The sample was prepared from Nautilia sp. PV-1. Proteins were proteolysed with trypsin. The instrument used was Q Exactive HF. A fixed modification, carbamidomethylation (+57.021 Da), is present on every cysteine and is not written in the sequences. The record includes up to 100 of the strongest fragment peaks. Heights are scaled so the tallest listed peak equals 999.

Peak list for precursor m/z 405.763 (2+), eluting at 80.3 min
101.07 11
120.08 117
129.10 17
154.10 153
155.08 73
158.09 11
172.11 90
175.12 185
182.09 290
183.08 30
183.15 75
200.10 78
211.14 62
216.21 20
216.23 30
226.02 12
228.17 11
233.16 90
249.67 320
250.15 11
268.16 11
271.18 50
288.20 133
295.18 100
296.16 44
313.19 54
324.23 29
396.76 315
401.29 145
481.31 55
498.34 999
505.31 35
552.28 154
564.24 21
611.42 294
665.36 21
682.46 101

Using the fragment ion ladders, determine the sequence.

The precursor ion at m/z 405.763 carries charge 2+, so its neutral mass is 809.511 Da.

Reading from the C-terminal end, the y series starts at water plus a proton (19.018):
y1 175.12: +156.10 = R
y2 288.20: +113.08 = L/I
y3 401.29: +113.09 = L/I
y4 498.34: +97.05 = P
y5 611.42: +113.08 = L/I
y6 682.46: +71.04 = A
Subtracting the last y ion from MH+: 128.06 = Q

b ladder, read from the N-terminal end, beginning with a proton (1.007):
b2 200.10: +199.09 = a mass that would fit A + Q
b3 313.19: +113.09 = L/I

Match = QALPIIR, mass (calc.) = 809.512 Da. The steps do not tell L from I, so the letters chosen there are not shown by the ladders.

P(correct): 0.99
Annotated peaks: 101.07 [a1], 158.09 [y1-NH3], 172.11 [a2], 175.12 [y1], 182.09 [b2-H2O], 183.08 [b2-NH3], 183.15 [int LP-CO], 200.10 [b2], 211.14 [int LP], 249.67 [y4 2+], 271.18 [y2-NH3], 288.20 [y2], 295.18 [b3-H2O], 296.16 [b3-NH3], 313.19 [b3], 324.23 [int LPI], 396.76 [precursor-H2O 2+], 401.29 [y3], 481.31 [y4-NH3], 498.34 [y4], 505.31 [b5-H2O], 611.42 [y5], 682.46 [y6]